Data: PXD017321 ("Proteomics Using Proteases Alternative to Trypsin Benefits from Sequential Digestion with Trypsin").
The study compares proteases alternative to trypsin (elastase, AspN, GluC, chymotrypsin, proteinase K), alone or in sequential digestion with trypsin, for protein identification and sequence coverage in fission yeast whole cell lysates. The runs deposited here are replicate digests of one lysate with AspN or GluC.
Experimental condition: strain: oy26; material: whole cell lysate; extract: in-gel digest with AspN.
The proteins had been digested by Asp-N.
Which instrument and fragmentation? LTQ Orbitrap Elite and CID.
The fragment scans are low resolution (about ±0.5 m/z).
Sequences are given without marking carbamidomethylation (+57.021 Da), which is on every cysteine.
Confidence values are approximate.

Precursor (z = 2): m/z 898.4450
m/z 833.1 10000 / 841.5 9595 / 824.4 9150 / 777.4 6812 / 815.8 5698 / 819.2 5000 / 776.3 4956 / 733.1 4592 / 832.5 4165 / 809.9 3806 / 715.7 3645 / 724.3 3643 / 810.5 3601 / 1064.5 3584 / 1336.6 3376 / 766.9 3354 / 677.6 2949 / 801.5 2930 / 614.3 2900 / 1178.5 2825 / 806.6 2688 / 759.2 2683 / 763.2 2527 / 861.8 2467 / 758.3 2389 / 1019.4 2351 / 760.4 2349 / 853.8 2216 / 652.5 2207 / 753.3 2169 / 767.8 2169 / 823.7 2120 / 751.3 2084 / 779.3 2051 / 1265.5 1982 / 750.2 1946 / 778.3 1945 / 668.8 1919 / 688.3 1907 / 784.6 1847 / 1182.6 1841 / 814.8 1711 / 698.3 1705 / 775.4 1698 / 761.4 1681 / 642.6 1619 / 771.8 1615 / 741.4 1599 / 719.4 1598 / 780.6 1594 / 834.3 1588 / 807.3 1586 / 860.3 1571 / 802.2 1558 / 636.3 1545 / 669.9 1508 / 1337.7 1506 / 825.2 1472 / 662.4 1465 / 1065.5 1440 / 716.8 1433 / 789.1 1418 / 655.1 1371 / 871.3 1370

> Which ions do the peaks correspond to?
1019.4 is y10, 1182.6 is y11 +Y, 614.3 is b6, 777.4 is b7 +Y, 1064.5 is b10 +TGE, 1178.5 is b11 +N, 1265.5 is b12 +S, 1336.6 is b13 +A, 860.3 is b8-H2O, 778.3 is b7 M+1, 1065.5 is b10 M+1, 1337.7 is b13 M+1

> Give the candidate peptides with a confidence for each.
DKKNGAYTGENSAQSLI - firm, 99%

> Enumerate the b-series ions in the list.
b6, b7, b10, b11, b12 and b13.